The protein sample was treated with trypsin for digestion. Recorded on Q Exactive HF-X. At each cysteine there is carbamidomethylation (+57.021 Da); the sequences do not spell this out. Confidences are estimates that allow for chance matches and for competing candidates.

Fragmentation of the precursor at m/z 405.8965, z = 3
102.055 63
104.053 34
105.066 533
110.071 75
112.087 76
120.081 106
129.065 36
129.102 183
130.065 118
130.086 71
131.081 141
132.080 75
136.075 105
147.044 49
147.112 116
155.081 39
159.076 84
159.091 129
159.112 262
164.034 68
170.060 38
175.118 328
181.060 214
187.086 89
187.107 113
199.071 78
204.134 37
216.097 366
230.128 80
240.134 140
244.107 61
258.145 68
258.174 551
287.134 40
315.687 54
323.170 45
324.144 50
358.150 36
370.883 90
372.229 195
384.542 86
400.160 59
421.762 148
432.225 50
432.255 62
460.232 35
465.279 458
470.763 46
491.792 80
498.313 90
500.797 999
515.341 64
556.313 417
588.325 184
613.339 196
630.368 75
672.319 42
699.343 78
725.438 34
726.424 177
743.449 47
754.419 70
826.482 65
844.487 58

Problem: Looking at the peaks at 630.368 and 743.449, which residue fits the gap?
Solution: For a gap of 113.081, the match is leucine or isoleucine (L/I), with residue mass 113.084.

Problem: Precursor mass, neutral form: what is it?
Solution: 1214.668 Da; that is (m/z − 1.00728) times 3.

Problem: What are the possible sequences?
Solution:
1. SQASVLDAIRR (prob. 0.99)

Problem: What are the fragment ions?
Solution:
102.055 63 n/a
104.053 34 n/a
105.066 533 n/a
110.071 75 n/a
112.087 76 immonium R-NH3
120.081 106 n/a
129.065 36 n/a
129.102 183 n/a
130.065 118 n/a
130.086 71 n/a
131.081 141 internal AS-CO
132.080 75 n/a
136.075 105 n/a
147.044 49 n/a
147.112 116 n/a
155.081 39 n/a
159.076 84 internal AS
159.091 129 n/a
159.112 262 internal SV-CO
164.034 68 n/a
170.060 38 n/a
175.118 328 y1
181.060 214 n/a
187.086 89 n/a
187.107 113 internal SV
199.071 78 b2-NH3
204.134 37 n/a
216.097 366 b2
230.128 80 n/a
240.134 140 internal ASV-H2O
244.107 61 n/a
258.145 68 internal ASV
258.174 551 y4++
287.134 40 b3
315.687 54 y5++
323.170 45 n/a
324.144 50 n/a
358.150 36 n/a
370.883 90 n/a
372.229 195 y6++
384.542 86 n/a
400.160 59 n/a
421.762 148 y7++
432.225 50 n/a
432.255 62 n/a
460.232 35 n/a
465.279 458 y8++
470.763 46 n/a
491.792 80 y9-H2O++
498.313 90 y4-NH3
500.797 999 y9++
515.341 64 y4
556.313 417 y10-NH3++
588.325 184 n/a
613.339 196 y5-NH3
630.368 75 y5
672.319 42 n/a
699.343 78 n/a
725.438 34 y6-H2O
726.424 177 y6-NH3
743.449 47 y6
754.419 70 n/a
826.482 65 n/a
844.487 58 n/a

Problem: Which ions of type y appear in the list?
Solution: y1, y4, y5, y6, y7, y8 and y9.